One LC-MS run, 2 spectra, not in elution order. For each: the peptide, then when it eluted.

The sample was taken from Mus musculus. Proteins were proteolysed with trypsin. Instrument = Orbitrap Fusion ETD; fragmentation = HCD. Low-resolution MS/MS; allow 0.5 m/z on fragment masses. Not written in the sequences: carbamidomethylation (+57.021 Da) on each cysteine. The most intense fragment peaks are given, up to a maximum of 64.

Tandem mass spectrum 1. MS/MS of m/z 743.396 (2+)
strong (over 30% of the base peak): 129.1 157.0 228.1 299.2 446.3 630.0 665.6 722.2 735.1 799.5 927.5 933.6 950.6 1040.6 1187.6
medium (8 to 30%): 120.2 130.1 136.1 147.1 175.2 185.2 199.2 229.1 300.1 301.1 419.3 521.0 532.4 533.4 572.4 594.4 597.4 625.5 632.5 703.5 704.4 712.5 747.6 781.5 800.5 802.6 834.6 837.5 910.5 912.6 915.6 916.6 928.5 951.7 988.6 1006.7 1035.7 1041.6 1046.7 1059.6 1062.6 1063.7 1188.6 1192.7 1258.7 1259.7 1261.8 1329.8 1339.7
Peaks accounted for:
m/z 147.1: y1
m/z 597.4: y4
m/z 712.5: y5
m/z 799.5: y6
m/z 927.5: y7
m/z 1040.6: y8
m/z 521.0: y8²⁺
m/z 1187.6: y9
m/z 594.4: y9²⁺
m/z 1258.7: y10
m/z 630.0: y10²⁺
m/z 1329.8: y11
m/z 665.6: y11²⁺
m/z 157.0: b1
m/z 228.1: b2
m/z 299.2: b3
m/z 446.3: b4
m/z 1192.7: b10
m/z 1339.7: b11
m/z 910.5: y7-NH3
m/z 129.1: a1
m/z 120.2: imm(F)
m/z 800.5: y6 13C
m/z 928.5: y7 13C
m/z 1041.6: y8 13C
m/z 1188.6: y9 13C
m/z 1259.7: y10 13C
Ranked matches:
- [Carbamyl]-IAAFLQSDRFFK: 0.85
- something unlisted: 0.15
RT (min): 69.7

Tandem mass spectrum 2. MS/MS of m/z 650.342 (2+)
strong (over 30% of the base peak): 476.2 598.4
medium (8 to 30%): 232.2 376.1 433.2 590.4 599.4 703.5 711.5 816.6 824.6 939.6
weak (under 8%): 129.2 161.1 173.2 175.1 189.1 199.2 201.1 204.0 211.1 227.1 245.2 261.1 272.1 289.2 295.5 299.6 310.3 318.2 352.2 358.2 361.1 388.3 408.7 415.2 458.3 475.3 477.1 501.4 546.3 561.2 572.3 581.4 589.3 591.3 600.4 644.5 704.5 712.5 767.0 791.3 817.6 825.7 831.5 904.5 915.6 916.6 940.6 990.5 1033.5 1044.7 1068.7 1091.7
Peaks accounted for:
m/z 175.1: y1
m/z 289.2: y2
m/z 388.3: y3
m/z 501.4: y4
m/z 598.4: y5
m/z 711.5: y6
m/z 824.6: y7
m/z 939.6: y8
m/z 1068.7: y9
m/z 232.2: b2
m/z 361.1: b3
m/z 476.2: b4
m/z 589.3: b5
m/z 272.1: y2-NH3
m/z 581.4: y5-NH3
m/z 458.3: b4-H2O
m/z 204.0: a2
m/z 477.1: b4 13C
m/z 599.4: y5 13C
m/z 712.5: y6 13C
m/z 825.7: y7 13C
m/z 940.6: y8 13C
Ranked matches:
- [Carbamyl]-GMEDLIPLVNR: 0.90
RT (min): 64.0